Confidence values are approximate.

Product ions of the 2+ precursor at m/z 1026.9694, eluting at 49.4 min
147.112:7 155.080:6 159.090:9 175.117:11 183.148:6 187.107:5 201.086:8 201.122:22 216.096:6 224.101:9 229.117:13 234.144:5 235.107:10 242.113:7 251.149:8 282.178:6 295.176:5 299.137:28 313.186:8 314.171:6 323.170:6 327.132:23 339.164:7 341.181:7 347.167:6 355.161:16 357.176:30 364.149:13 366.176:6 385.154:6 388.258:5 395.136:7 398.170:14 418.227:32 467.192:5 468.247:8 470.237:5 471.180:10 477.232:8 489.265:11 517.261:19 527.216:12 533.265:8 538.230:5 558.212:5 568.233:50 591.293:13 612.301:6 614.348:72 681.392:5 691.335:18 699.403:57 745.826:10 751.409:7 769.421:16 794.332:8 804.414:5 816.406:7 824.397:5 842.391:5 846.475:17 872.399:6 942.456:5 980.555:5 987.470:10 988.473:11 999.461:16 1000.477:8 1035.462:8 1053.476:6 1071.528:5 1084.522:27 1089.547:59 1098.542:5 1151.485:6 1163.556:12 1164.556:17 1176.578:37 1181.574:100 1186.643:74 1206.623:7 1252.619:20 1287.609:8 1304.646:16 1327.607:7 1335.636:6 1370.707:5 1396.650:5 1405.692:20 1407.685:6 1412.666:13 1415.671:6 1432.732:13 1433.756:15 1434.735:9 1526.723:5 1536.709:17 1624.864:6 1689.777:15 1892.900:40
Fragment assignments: 175.117 (y1), 347.167 (y3), 533.265 (y5), 691.335 (y7), 804.414 (y8), 824.397 (y16-NH3++), 1071.528 (y11-H2O), 1089.547 (y11), 1176.578 (y12), 1287.609 (y13-NH3), 1304.646 (y13), 1405.692 (y14), 1536.709 (y15), 1892.900 (y18)
Best match: C[Carbamidomethyl]DIQMTQSPSTLSASVGDR
Estimated probability: 99%
Modifications: carbamidomethylation on C1
Theoretical neutral mass: 2051.9252 Da
Bond coverage: 11 of 18
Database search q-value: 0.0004
Source protein: Immunoglobulin kappa variable 1-5 (IGKV1-5, P01602)
Residues: 22-40
Protein's organism: Homo sapiens
Measured neutral mass: 2051.924 Da
Order taken from the database: D2-Q4, P9-T11, S13-A14, S15-V16, G17-D18
Further peaks fit a co-eluting peptide: YYAELC[Carbamidomethyl]APPGNSDPEQLK/2 at m/z 1026.47, with 147.112 (y1), 327.132 (b2), 398.170 (b3), 614.348 (y5), 816.406 (y7), 987.470 (y9), 1084.522 (y10), 1181.574 (y11)

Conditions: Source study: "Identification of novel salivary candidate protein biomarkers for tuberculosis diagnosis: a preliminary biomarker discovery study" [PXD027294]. The specimen is from Homo sapiens. Recorded for this sample: material: saliva. Digestion enzyme: trypsin. Mass spectrometer Q Exactive, fragmentation HCD.